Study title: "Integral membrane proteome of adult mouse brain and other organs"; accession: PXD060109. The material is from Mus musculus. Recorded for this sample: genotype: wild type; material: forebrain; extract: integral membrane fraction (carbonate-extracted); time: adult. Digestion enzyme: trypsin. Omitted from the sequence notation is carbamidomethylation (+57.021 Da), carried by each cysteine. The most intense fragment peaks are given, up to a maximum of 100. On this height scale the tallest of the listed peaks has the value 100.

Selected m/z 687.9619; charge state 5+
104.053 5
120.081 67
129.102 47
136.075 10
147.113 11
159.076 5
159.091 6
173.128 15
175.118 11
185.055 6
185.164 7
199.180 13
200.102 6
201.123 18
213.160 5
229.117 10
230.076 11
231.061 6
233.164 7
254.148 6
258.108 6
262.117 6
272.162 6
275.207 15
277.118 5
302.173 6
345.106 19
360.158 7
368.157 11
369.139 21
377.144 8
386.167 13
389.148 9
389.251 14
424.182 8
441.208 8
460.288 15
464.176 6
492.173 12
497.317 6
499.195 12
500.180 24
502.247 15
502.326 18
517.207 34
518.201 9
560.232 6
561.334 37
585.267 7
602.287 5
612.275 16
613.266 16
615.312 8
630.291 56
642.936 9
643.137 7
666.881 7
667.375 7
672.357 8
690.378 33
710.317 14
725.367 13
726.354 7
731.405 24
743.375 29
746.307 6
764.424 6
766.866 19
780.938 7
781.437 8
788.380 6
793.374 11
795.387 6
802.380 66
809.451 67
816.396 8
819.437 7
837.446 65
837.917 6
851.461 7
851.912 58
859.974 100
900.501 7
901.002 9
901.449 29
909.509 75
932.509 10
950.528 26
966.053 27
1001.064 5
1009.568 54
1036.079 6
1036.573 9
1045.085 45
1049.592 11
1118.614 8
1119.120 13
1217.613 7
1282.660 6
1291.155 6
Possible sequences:
1. QAADMILLDDNFASIVTGVEEGRLIFDNLKK (confidence 98%)
Calculated mass: 3434.7756 Da
Explained intensity: 61%
Backbone bonds with an ion: 18 of 30
Precursor neutral mass: 3434.773 Da
Assigned peaks:
immonium M: 104.053
immonium F: 120.081
y1-H2O: 129.102
y1: 147.113
AS internal: 159.076
SI-CO internal: 173.128
IV-CO internal: 185.164
b2: 200.102
SI internal: 201.123
IV internal: 213.160
LD internal: 229.117
DN internal: 230.076
DD internal: 231.061
ASI-H2O internal: 254.148
AAD internal: 258.108
NF internal: 262.117
ASI internal: 272.162
y2: 275.207
DDN internal: 345.106
DMI internal: 360.158
b4-H2O: 368.157
b4-NH3: 369.139
DNF internal: 377.144
b4: 386.167
AADM internal: 389.148
DDNF internal: 492.173
b5-H2O: 499.195
b5-NH3: 500.180
b5: 517.207
b6-H2O: 612.275
b6-NH3: 613.266
b6: 630.291
y11²⁺: 666.881
b7-H2O: 725.367
b7-NH3: 726.354
y12²⁺: 731.405
b7: 743.375
y6: 764.424
y13²⁺: 780.938
y13²⁺ M+1: 781.437
y14²⁺: 809.451
y15-NH3²⁺: 851.461
y15²⁺: 859.974
y16-H2O²⁺: 900.501
y16-NH3²⁺: 901.002
y16²⁺: 909.509
y17²⁺: 966.053
y18²⁺: 1009.568
y19-H2O²⁺: 1036.079
y19-NH3²⁺: 1036.573
y19²⁺: 1045.085
y20²⁺: 1118.614
y20²⁺ M+1: 1119.120
Probably co-isolated: IKEDEDDKTVMDLAVVLFETATLR (4+, m/z 688.61): y1 175.118, y3 389.251, y4 460.288, y5 561.334, y6 690.378, y7 837.446, y8 950.528, y9 1049.592